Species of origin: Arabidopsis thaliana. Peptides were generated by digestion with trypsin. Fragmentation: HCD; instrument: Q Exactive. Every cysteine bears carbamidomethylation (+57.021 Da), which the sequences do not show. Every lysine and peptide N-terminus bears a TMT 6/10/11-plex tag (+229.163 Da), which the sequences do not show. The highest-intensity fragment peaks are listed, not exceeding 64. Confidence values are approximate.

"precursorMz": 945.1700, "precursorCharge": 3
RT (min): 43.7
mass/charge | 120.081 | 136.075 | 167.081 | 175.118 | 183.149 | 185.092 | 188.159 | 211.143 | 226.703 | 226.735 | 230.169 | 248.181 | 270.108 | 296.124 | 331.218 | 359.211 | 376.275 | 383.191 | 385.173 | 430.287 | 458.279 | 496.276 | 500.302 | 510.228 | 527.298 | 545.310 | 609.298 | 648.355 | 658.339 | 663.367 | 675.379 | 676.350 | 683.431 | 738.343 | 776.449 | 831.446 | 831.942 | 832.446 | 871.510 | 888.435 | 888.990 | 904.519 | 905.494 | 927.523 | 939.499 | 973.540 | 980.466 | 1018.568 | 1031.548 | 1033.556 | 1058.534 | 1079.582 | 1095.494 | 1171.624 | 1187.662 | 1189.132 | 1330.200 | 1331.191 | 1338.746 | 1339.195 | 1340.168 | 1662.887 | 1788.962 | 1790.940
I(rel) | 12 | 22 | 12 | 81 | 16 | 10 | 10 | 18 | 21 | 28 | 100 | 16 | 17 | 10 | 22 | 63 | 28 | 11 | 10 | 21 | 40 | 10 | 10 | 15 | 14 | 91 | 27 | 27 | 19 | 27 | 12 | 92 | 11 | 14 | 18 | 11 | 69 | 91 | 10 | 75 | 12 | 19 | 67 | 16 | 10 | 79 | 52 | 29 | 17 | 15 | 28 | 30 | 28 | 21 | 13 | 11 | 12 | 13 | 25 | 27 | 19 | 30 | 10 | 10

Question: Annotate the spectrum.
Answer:
230.169 → cleaved tag
676.350 → b4
832.446 → y12^2 isotope
545.310 → b3
175.118 → y1
973.540 → y15^2
888.435 → b6
831.942 → y12^2
359.211 → b1
980.466 → y8
458.279 → b2
1662.887 → y12
1079.582 → y17^2
1058.534 → b8
1095.494 → y9
648.355 → a4
609.298 → y5
331.218 → a1
136.075 → Y immonium
1171.624 → b9
430.287 → a2
658.339 → b4-H2O
211.143 → internal LP
270.108 → internal PN[Deamidated]G
927.523 → b13^2
183.149 → internal LP-CO
510.228 → y4
527.298 → b3-H2O
738.343 → y6
1330.200 → b20^2
383.191 → internal PN[Deamidated]GL
683.431 → internal PLKD
939.499 → precursor-NH3^3
496.276 → internal PN[Deamidated]GLL

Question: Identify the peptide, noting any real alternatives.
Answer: EVSMPN[Deamidated]GLLPLKDIEEVGYDR
ID confidence: 98%

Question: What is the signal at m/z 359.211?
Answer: The ion b1 accounts for m/z 359.211: the first residue (E), charge 1+.

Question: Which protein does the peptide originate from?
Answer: (thale cress) hypothetical protein (At1g56580, A0A178WAJ6), residues 31 to 51.